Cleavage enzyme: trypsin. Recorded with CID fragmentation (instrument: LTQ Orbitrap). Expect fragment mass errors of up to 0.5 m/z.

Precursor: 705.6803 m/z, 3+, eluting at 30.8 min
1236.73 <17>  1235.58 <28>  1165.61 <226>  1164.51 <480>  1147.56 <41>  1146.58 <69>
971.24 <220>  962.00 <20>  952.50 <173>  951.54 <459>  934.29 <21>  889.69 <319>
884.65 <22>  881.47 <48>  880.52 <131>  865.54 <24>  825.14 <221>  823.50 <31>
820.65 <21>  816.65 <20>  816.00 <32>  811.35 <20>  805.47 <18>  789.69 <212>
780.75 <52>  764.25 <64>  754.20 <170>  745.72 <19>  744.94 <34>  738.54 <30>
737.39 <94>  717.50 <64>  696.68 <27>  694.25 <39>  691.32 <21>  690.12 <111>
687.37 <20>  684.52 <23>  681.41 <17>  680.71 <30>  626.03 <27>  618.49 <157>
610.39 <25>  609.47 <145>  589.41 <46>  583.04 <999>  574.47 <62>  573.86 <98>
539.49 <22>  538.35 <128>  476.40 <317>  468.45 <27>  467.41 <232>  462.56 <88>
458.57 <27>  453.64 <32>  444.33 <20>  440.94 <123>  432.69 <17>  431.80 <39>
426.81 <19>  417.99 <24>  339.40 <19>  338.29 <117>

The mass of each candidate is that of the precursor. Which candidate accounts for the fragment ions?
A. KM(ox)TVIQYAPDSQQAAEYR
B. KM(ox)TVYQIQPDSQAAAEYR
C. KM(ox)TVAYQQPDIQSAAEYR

KM(ox)TVIQYAPDSQQAAEYR, labeled A. Compare the matched b and y ions: 25 for A, 18 for B and 13 for C.

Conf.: 0.99
Assignments: 338.29 y2 | 440.94 b7^2+ | 467.41 y3 or b8-H2O^2+ | 476.40 b4 or b8^2+ | 538.35 y4 | 539.49 y4 isotope | 583.04 y10^2+ | 589.41 b5 | 609.47 y5 | 610.39 y5 isotope | 618.49 y11^2+ | 626.03 b11^2+ | 690.12 b12^2+ | 717.50 b6 | 737.39 y6 | 738.54 y6 isotope | 744.94 b13-H2O^2+ | 754.20 b13^2+ | 789.69 b14^2+ | 816.00 b15-H2O^2+ | 820.65 y14^2+ | 825.14 b15^2+ | 865.54 y7 | 880.52 b7 | 881.47 b7 isotope | 889.69 b16^2+ | 951.54 b8 | 952.50 y8 | 971.24 b17^2+ | 1164.51 y10 | 1165.61 y10 isotope | 1235.58 y11 | 1236.73 y11 isotope